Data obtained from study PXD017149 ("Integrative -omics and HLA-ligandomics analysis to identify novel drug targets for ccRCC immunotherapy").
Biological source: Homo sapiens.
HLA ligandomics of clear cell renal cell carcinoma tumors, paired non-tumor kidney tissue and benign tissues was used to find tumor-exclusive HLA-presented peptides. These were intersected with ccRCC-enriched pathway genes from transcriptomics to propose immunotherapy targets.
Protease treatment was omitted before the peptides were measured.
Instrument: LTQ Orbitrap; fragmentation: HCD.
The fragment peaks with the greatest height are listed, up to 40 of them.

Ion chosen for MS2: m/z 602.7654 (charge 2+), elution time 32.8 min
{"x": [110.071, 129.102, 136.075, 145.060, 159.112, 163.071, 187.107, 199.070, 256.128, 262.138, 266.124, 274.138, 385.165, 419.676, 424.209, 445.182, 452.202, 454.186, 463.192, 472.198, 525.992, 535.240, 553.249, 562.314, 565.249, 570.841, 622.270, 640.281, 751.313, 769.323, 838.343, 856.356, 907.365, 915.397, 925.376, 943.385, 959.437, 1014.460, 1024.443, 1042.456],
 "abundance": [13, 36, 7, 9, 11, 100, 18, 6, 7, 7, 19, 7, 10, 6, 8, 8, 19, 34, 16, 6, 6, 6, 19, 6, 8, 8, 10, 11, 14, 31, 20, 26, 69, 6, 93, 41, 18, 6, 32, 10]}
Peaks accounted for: 163.071 = y2, 925.376 = b9-H2O, 943.385 = b9, 1024.443 = b10-H2O, 769.323 = b7, 856.356 = b8, 838.343 = b8-H2O, 266.124 = b3, 553.249 = b5, 452.202 = b4, 187.107 = internal SV, 463.192 = b9-H2O(2+), 751.313 = b7-H2O, 110.071 = immonium H, 159.112 = internal SV-CO, 640.281 = b6, 385.165 = b7(2+), 622.270 = b6-H2O, 1042.456 = b10, 145.060 = y2-H2O, 565.249 = y6, 424.209 = a4, 256.128 = internal SSV-H2O, 274.138 = internal SSV, 262.138 = y3, 472.198 = b9(2+), 915.397 = a9, 419.676 = b8-H2O(2+), 535.240 = b5-H2O, 1014.460 = a10
ID: AGHWTSESSVSG (confidence 0.99)
Elemental formula: C50H73N15O20 | Mass error: +0.5 ppm | Intensity explained: 75% | Bonds covered: 8 of 11 | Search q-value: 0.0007 | Protein match: Fibrinogen alpha chain (FGA, P02671) | Position in protein: 370-381 | Species: Homo sapiens | Order taken from the database: A1-H3, S11-G12